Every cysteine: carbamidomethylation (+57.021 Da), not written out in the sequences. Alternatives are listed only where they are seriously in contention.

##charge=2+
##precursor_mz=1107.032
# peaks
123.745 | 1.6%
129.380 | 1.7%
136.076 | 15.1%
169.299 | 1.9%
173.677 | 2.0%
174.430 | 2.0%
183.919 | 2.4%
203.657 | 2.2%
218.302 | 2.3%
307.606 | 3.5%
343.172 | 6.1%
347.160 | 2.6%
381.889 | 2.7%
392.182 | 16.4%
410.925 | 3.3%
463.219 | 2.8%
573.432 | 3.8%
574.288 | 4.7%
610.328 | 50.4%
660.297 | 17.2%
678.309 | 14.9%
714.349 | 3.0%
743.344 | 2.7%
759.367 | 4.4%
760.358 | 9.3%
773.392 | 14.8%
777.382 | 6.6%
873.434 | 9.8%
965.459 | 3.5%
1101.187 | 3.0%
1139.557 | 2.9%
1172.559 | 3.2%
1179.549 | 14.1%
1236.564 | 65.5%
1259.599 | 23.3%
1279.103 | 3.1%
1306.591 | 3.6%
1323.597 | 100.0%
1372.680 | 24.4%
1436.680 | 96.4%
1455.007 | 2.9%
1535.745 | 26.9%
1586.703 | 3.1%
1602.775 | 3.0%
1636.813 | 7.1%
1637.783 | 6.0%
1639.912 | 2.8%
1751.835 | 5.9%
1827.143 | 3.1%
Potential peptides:
  DLYANTVLSGGTTM[Oxidation]YPGIAD[Dehydrated]R	45%
  DLYANTVLSGGTTM[Oxidation]YPGLAD[Dehydrated]R	45%
Measured neutral mass: 2212.049 Da
Matched peaks under the best match: 136.08 -> imm(Y), 343.17 -> y3, 392.18 -> b3, 463.22 -> b4, 610.33 -> y6, 660.30 -> b6-H2O, 678.31 -> b6, 759.37 -> b7-H2O, 760.36 -> b7-NH3, 773.39 -> y7, 777.38 -> b7, 873.43 -> b8-NH3, 1172.56 -> y12-CH4SO, 1179.55 -> y11, 1236.56 -> y12, 1259.60 -> y13-CH4SO, 1323.60 -> y13, 1372.68 -> y14-CH4SO, 1436.68 -> y14, 1535.75 -> y15, 1586.70 -> b15-NH3, 1636.81 -> y16

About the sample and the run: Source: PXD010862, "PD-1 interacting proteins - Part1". The specimen is from Mus musculus. The study identifies proteins interacting with the coinhibitory receptor PD-1 in primary mouse CD4+ effector T cells by affinity purification of endogenously Twin-Strep-tagged PD-1 followed by mass spectrometry. Cells from PD-1-OST knock-in mice and from wild-type control mice were left unstimulated or treated with pervanadate for 2, 5 or 15 min, in three independent biological replicates. Recorded for this sample: material: CD4+ effector T cells; extract: Strep-Tactin affinity purification of PD-1 complexes. For digestion, trypsin was used. MS/MS acquired on Orbitrap Fusion Lumos. Where isotope peaks gave a fragment's charge, it was converted to its singly charged m/z.